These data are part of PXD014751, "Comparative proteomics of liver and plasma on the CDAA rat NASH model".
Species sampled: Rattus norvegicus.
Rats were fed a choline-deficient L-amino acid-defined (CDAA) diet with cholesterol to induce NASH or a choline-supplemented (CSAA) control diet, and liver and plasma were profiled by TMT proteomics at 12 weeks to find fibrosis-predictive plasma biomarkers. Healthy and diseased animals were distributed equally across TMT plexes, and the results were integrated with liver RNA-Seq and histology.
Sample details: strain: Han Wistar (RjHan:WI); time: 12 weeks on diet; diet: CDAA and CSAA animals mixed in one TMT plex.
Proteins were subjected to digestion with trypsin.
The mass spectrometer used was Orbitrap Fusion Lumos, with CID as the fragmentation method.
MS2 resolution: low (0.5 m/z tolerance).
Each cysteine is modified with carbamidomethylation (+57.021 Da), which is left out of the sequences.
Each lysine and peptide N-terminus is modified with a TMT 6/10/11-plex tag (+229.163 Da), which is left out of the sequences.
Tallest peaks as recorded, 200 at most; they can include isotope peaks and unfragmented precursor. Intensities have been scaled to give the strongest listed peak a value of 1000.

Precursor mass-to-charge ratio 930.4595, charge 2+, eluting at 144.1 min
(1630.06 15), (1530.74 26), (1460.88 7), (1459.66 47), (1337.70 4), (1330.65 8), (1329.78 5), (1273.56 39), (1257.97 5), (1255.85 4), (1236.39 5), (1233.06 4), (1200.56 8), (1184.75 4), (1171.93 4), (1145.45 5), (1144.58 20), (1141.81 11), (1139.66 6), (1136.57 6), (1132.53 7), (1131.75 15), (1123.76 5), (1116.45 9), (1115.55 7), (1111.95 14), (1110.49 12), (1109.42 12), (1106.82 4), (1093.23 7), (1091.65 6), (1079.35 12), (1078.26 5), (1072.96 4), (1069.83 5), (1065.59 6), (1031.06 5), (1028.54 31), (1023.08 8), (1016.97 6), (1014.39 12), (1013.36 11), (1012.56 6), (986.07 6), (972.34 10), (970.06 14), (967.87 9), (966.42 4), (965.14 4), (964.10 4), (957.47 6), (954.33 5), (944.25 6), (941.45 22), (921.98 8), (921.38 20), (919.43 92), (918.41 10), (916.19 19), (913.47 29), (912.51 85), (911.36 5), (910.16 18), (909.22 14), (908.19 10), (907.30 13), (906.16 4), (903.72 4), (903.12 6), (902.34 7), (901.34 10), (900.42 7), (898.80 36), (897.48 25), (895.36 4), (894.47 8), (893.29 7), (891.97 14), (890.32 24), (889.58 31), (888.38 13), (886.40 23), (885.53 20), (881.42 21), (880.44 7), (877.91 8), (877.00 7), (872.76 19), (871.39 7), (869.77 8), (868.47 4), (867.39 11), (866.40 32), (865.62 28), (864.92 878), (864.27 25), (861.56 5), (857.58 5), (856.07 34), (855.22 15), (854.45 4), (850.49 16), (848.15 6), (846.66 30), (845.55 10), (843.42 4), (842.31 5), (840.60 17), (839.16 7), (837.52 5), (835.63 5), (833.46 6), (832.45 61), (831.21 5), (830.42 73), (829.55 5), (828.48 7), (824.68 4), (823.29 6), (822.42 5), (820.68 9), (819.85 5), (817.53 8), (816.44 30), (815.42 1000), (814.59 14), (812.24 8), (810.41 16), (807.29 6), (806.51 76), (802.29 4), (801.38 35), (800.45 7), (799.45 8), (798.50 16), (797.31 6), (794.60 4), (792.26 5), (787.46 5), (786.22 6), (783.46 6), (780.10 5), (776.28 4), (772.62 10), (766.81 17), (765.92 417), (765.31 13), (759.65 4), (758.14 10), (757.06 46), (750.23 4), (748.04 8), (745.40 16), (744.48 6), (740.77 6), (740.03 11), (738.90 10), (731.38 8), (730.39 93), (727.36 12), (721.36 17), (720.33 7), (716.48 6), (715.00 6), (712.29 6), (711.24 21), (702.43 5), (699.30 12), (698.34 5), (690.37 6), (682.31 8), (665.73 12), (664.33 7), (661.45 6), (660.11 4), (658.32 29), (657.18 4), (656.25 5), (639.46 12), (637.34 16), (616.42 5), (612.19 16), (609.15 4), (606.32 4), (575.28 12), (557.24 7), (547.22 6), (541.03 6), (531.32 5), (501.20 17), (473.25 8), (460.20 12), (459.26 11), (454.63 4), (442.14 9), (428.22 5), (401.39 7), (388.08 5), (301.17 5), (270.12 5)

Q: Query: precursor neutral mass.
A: 1858.904 Da, i.e. (m/z − 1.00728) × 2.

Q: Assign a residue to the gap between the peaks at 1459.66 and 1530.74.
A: Observed difference: 71.08. Matching residue: alanine (A). Residue mass: 71.04.

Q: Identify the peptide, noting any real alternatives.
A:
1. AGDGQSSSPQEGEAVVL | very high

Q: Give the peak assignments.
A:
658.32 → b5
730.39 → b13^2
815.42 → b7-NH3
816.44 → b7-NH3+i
832.45 → b7
833.46 → b7+i
919.43 → b8
921.38 → precursor-H2O^2
941.45 → y9
1028.54 → y10
1144.58 → b10
1145.45 → b10+i
1273.56 → b11
1459.66 → b13
1530.74 → b14

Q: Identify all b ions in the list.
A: b5, b7, b8, b10, b11, b13 and b14.

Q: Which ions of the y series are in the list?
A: y9 and y10.

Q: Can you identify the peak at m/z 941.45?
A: m/z 941.45 is due to y9, that is, the last 9 residues (PQEGEAVVL), charge 1+.

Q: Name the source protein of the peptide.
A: Ras-related protein Rab-17 (Rab17, A0A9K3Y7P9), residues 184 to 200.